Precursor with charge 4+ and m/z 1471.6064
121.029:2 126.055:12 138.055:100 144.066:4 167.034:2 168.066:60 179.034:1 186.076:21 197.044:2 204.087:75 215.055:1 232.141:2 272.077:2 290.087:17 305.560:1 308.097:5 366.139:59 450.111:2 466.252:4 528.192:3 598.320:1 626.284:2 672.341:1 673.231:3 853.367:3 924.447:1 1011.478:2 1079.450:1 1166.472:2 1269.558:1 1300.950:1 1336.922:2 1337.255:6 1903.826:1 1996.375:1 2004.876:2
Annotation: -
Candidate: unassigned

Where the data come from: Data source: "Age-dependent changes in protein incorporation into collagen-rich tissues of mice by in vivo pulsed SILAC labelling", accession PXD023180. organism=Mus musculus. Sample conditions: treatment: pulsed SILAC heavy lysine diet. Proteins were proteolysed with trypsin. Fragmentation = HCD.